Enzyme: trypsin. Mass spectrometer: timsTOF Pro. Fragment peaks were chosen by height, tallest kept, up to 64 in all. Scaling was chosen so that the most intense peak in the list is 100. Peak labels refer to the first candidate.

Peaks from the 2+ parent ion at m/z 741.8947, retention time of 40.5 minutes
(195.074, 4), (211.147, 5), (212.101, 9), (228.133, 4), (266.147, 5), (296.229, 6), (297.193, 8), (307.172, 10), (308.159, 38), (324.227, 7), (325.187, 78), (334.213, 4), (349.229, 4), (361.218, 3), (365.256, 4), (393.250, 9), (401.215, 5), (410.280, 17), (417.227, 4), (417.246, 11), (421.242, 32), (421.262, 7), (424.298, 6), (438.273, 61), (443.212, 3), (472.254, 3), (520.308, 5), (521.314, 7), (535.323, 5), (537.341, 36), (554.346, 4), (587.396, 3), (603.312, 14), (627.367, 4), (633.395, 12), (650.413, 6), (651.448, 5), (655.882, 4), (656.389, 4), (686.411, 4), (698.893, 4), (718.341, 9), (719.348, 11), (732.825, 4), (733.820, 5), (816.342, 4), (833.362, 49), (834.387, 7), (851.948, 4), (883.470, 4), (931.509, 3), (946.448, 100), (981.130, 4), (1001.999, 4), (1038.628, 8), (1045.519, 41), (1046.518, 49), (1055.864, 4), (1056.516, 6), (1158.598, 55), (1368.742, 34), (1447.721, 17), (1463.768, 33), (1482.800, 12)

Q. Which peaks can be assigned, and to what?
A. {"y3": 417.246, "y5": 603.312, "y6": 718.341, "y7": 833.362, "y8": 946.448, "y9": 1045.519, "y10": 1158.598, "y12": 1368.742, "b2": 212.101, "b3": 325.187, "b4": 438.273, "b5": 537.341, "y7-17": 816.342, "b2-17": 195.074, "b3-18": 307.172, "b3-17": 308.159, "b4-17": 421.242, "b5-17": 520.308, "b6-17": 633.395, "a3": 297.193, "a4": 410.280, "internal PLI": 324.227, "internal VLDD": 443.212, "y9 13C": 1046.518}

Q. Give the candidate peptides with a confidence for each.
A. NPLIVLDDADLER (confident)

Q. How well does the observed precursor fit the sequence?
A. The expected m/z is 741.8936, making the error +1.5 ppm.

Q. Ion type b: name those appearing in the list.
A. b2, b3, b4 and b5.

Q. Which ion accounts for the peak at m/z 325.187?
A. m/z 325.187 is b3: the first 3 residues (NPL), charge 1+.

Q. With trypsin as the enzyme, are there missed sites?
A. No missed sites.